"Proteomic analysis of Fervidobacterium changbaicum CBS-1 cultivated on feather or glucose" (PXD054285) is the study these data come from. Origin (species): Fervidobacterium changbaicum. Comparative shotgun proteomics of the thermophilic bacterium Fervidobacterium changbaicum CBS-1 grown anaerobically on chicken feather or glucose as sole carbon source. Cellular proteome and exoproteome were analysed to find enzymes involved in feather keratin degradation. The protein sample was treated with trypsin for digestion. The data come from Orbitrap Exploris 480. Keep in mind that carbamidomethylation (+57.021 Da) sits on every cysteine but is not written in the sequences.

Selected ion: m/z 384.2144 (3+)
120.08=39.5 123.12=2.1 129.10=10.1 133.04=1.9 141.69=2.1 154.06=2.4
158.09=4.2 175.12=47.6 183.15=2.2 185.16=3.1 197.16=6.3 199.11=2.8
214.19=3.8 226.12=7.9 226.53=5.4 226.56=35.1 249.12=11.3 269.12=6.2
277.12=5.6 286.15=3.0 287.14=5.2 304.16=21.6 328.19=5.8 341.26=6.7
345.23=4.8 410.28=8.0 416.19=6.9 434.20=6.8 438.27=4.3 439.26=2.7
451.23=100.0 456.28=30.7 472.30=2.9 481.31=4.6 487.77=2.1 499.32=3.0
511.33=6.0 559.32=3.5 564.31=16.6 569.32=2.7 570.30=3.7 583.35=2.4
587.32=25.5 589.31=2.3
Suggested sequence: KLVDMIFER
Match probability: 99%
Other possibilities: none
PTMs: none
Formula: C52H87N13O14S
Theoretical neutral mass: 1149.6216 Da
Precursor error: -0.2 ppm
Matched intensity: 73%
Backbone bonds with an ion: 6 of 8
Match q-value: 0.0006
Observed mass: 1149.621 Da
Order not fixed by the main ion series: K1-V3
Peaks accounted for:
451.23: y(3)
175.12: y(1)
120.08: imm F
456.28: b(4)
587.32: b(5)
304.16: y(2)
564.31: y(4)
249.12: int(FE-CO)
226.12: y(3)²⁺
434.20: y(3)-NH3
341.26: b(3)
328.19: int(LVD)
277.12: int(FE)
287.14: y(2)-NH3
438.27: b(4)-H2O
158.09: y(1)-NH3
214.19: a(2)
559.32: a(5)
286.15: y(2)-H2O
569.32: b(5)-H2O